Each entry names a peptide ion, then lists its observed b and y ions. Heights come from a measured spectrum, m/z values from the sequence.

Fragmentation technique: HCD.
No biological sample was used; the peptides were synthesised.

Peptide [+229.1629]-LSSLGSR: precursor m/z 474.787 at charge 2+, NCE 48
175.119	100.00 y1
262.151	10.00 y2
319.172	13.00 y3
343.254	47.00 b1
430.286	56.01 b2
432.257	9.00 y4
517.318	85.99 b3
519.289	9.00 y5
606.321	20.00 y6
630.402	12.00 b4
687.424	12.00 b5

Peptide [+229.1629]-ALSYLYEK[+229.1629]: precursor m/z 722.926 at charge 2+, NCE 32
301.207	100.00 b1
376.276	79.98 y1
414.291	73.00 b2
501.323	68.02 b3
505.318	47.00 y2
664.387	58.98 b4
668.382	83.01 y3
777.471	74.02 b5
781.466	52.98 y4
940.534	37.99 b6
944.529	38.99 y5
1031.561	72.02 y6
1069.577	39.99 b7
1144.645	49.00 y7

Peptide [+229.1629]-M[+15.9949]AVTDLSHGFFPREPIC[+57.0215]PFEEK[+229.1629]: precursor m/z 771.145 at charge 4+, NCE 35
376.276	29.03 y1
377.206	3.23 b1
439.745	17.20 y5++
448.243	5.38 b2
505.318	30.10 y2
519.760	7.53 y6++
547.311	19.36 b3
550.784	4.30 b8++
576.302	1.07 y7++
579.295	13.98 b9++
611.977	1.07 b14+++
634.361	37.65 y3
644.328	4.30 b15+++
648.359	3.23 b4
652.829	5.38 b10++
682.022	2.15 b16+++
707.026	11.83 y15+++
726.363	9.68 b11++
735.366	6.45 b17+++
736.037	5.38 y16+++
763.386	36.55 b5
767.400	4.30 y10++
773.731	2.15 y17+++
781.429	21.51 y4
815.927	25.81 y11++
876.470	13.98 b6
878.482	54.83 y5
889.461	21.51 y12++
902.458	3.23 y21+++
902.768	3.23 b21+++
917.461	4.30 b14++
962.995	27.95 y13++
963.502	56.98 b7
991.506	100.00 y14++
1022.530	6.45 b16++
1038.513	10.75 y6
1060.035	17.20 y15++
1102.545	3.23 b17++
1103.551	12.90 y16++
1151.597	3.23 y7
1217.607	2.15 y18++
1248.650	5.38 y8
1377.692	1.07 y9

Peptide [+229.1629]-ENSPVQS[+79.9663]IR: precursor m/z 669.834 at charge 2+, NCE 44
175.119	100.00 y1
288.203	41.99 y2
359.213	45.00 b1
473.256	46.00 b2
560.288	93.99 b3
657.341	12.00 b4
756.409	48.00 b5
884.468	11.00 b6

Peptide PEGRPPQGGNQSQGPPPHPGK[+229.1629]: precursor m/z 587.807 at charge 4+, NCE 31
227.103	12.50 b2
265.679	33.33 y3++
376.276	6.25 y1
381.698	4.17 b7++
431.261	20.84 y6++
433.297	10.42 y2
440.225	10.42 b4
479.787	29.17 y7++
495.741	8.33 b10++
508.298	43.75 y8++
530.350	100.00 y3
559.771	20.84 b11++
572.327	8.33 y9++
603.286	12.50 b12++
606.959	20.84 b18+++
615.843	39.58 y10++
637.001	10.42 y17+++
667.316	6.25 b13++
695.827	22.91 b14++
708.042	45.83 y19+++
744.353	6.25 b15++
751.056	39.58 y20+++
762.389	6.25 b7
764.462	14.59 y5
793.915	6.25 y14++
861.514	8.33 y6
876.432	4.17 b9
909.935	14.59 b18++
990.475	8.33 b10

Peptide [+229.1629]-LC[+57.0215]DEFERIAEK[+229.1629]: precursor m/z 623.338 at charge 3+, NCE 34
343.254	22.00 b1
376.276	31.01 y1
423.274	29.00 y5++
487.795	4.00 y6++
503.285	3.00 b2
505.318	21.00 y2
561.329	41.99 y7++
576.355	31.01 y3
590.287	32.01 b7++
618.312	62.99 b3
625.851	100.00 y8++
646.829	4.00 b8++
682.348	5.00 b9++
683.364	5.00 y9++
689.440	24.00 y4
746.869	11.00 b10++
747.354	36.01 b4
763.380	21.00 y10++
894.423	12.00 b5
1023.465	8.00 b6